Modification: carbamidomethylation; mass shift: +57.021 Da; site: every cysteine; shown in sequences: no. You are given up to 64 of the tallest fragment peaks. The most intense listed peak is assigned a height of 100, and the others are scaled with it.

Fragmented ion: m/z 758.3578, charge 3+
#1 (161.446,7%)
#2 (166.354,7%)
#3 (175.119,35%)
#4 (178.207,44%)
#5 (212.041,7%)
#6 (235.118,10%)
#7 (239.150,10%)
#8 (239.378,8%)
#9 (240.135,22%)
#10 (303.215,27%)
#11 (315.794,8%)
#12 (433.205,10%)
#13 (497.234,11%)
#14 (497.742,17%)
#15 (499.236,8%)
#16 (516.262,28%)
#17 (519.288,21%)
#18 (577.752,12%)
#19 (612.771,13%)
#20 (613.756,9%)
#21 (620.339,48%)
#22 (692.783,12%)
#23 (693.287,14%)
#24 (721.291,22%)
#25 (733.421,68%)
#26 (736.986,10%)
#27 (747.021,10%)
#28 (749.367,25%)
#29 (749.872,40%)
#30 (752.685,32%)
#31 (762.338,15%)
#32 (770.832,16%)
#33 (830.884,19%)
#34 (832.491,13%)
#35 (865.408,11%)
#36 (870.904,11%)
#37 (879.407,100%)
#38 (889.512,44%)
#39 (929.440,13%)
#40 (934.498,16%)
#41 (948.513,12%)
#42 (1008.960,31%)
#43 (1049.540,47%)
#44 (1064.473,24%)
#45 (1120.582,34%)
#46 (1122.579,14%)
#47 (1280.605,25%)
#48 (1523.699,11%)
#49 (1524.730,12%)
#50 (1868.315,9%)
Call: KQCVPHDQCACGVLTSEKR 99%
Modifications: only the fixed ones
Elemental formula: C91H153N31O31S3
Calculated mass: 2272.0511 Da
Bond coverage: 15 of 18
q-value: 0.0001
Measured neutral mass: 2272.052 Da
Order not fixed by the main ion series: K1-Q2, C3-V4, S16-E17
Fragment matches: 175.119 -> y1, 303.215 -> y2, 519.288 -> y4, 620.339 -> y5, 733.421 -> y6, 832.491 -> y7, 889.512 -> y8, 1049.540 -> y9, 1120.582 -> y10, 1280.605 -> y11, 1523.699 -> y13, 830.884 -> y14(2+), 879.407 -> y15(2+), 1008.960 -> y17(2+), 516.262 -> b4, 865.408 -> b7, 433.205 -> b7(2+), 497.234 -> b8(2+), 612.771 -> b10(2+), 692.783 -> b11(2+), 721.291 -> b12(2+), 770.832 -> b13(2+), 870.904 -> y15-NH3(2+), 1064.473 -> y18-NH3(2+), 239.150 -> b2-H2O, 240.135 -> b2-NH3, 499.236 -> b4-NH3, 752.685 -> p-NH3(3+), 235.118 -> internal PH, 693.287 -> b11(2+) 13C

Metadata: The sample derives from Macaca mulatta. Sample conditions: material: depleted plasma; health: cortical injury of primary motor cortex; time: 14 days after injury (before second infusion). The enzyme used for digestion was trypsin. How were the spectra acquired? On Orbitrap Fusion Lumos, using HCD.